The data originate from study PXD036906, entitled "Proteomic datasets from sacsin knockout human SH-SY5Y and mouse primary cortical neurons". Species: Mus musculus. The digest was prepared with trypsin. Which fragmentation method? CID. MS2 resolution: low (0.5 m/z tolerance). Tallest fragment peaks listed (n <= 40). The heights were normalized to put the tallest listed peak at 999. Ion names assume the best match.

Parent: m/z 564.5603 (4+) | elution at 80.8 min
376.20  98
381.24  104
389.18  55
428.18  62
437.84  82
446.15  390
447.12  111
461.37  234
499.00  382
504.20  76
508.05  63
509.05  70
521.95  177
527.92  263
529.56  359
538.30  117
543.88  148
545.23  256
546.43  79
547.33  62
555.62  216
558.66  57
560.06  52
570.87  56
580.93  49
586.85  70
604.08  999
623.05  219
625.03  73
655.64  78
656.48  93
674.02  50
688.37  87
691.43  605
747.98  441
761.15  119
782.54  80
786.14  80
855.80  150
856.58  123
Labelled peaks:
mz,ion
389.18,y3
446.15,y4
545.23,y5
761.15,y7
381.24,y7^2
437.84,y8^2
691.43,b11^2
747.98,b12^2
855.80,b14^2
428.18,y4-18
782.54,b13-18^2
560.06,precursor-18^4
447.12,y4 M+1
546.43,y5 M+1
Peptide: (+229.16)-LVRPGEEDNAAISEVGTIR (confidence 99%)
Chemical formula: C93[13C]4H164N27[15N]O33 | Precursor error: +0.0 ppm | Cleavages seen: 5 of 18 | From protein: Bone morphogenetic protein receptor type-2 (Bmpr2, O35607) | Observed mass: 2254.212 Da | Order not fixed by the main ion series: L1-A11, S13-E14, T17-R19